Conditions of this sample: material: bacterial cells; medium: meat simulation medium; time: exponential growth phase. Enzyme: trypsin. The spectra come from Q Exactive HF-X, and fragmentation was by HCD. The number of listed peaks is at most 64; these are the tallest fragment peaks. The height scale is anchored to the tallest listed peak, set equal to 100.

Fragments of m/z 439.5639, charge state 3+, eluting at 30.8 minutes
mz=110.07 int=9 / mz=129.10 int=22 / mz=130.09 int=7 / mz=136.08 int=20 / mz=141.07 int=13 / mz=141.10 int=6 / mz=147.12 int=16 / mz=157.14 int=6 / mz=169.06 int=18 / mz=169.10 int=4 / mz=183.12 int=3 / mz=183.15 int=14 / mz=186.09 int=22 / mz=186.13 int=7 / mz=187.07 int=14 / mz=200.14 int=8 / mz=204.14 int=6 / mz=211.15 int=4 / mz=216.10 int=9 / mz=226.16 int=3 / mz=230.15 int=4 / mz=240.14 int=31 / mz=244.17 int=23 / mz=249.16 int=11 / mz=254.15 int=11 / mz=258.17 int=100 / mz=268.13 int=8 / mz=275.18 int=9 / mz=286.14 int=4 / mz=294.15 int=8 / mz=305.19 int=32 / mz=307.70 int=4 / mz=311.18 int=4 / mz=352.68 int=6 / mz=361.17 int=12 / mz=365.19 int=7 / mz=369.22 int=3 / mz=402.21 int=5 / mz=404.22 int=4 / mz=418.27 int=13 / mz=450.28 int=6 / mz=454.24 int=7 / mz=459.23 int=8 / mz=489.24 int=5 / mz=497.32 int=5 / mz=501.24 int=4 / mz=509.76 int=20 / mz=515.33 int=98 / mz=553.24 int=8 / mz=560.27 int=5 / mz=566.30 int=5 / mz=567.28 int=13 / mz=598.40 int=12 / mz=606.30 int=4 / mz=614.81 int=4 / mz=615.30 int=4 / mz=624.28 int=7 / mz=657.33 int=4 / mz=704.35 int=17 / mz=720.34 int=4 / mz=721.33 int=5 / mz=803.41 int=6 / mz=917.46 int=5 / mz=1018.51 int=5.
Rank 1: ANITNVHYEAGK - 0.99
Chemical formula: C57H89N17O19
Theoretical neutral mass: 1315.6521 Da
Explained intensity: 31%
Cleavages seen: 10 of 11
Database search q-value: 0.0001
Fragment matches:
110.07,imm(H)
129.10,y1-H2O+
130.09,y1-NH3+
136.08,imm(Y)
147.12,y1+
169.06,b2-NH3+
186.09,b2+
186.13,y2-H2O+
204.14,y2+
275.18,y3+
352.68,y6++
402.21,y7++
404.22,y4+
459.23,y8++
501.24,y9-NH3++
509.76,y9++
566.30,y10++
567.28,y5+
614.81,y11-NH3++
704.35,y6+
803.41,y7+
917.46,y8+
1018.51,y9+
Likely co-fragmented peptide: KVVISAPASGDM(ox)K (3+, m/z 440.24): y2+ 294.15, y5+ 553.24, b6+ 598.40, y6+ 624.28, y7+ 721.33